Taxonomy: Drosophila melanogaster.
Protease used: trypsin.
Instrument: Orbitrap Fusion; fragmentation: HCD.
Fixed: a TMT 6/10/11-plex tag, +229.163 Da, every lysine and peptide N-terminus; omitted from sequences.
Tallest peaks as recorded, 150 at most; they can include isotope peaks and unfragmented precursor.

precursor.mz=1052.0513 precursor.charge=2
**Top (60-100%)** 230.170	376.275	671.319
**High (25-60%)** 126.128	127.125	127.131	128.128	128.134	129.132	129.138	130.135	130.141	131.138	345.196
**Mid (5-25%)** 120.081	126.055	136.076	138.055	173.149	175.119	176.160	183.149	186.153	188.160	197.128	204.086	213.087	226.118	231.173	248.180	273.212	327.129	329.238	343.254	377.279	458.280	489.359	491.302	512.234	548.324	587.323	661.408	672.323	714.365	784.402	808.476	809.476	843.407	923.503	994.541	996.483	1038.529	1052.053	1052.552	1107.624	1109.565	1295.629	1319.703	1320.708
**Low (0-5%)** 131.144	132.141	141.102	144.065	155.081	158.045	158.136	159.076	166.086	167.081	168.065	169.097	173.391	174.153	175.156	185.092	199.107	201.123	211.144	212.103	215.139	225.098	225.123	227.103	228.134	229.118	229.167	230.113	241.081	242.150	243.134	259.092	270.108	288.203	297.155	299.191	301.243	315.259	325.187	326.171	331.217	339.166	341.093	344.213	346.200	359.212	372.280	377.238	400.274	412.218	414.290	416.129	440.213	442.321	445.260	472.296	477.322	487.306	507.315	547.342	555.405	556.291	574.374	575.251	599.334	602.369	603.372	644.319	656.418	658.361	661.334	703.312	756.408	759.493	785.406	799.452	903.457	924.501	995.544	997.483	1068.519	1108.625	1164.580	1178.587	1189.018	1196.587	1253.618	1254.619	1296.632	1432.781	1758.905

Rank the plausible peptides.
DPNDIPDIADFLGDK (secure)

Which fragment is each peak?
intact tag 230.170, b4 671.319, y1 376.275, reporter ion 127.131, reporter ion 128.128, reporter ion 129.138, reporter ion 131.138, reporter ion 129.132, b1 345.196, reporter ion 130.135, reporter ion 128.134, reporter ion 130.141, reporter ion 126.128, reporter ion 127.125, y5 808.476, b5 784.402, y10 1319.703, b4 iso1 672.323, y3 548.324, Imm-F 120.081, y10 iso1 1320.708, b7 996.483, precursor^2 iso1 1052.552, precursor^2 1052.053, y1 iso1 377.279, int PND 327.129, y7 994.541, y8 1107.624, intact tag iso1 231.173, b8 1109.565, y6 923.503, int PDIAD 512.234, y2 491.302, int PD 213.087, y5 iso1 809.476, b10 1295.629, y4 661.408, int IP-CO 183.149, y8 iso1 1108.625, b5 iso1 785.406, int DIP 326.171, int PD-CO 185.092, int PN 212.103, int DI-CO 201.123, b7 iso1 997.483, reporter ion iso1 132.141, b1 iso1 346.200, int IP 211.144, b3 556.291, y11 1432.781, a5 756.408, y14 1758.905, y7 iso1 995.544, reporter ion 131.144, int PNDI 440.213, y6 iso1 924.501, b10 iso1 1296.632, int DI 229.118

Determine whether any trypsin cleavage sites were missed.
Missed sites: 0.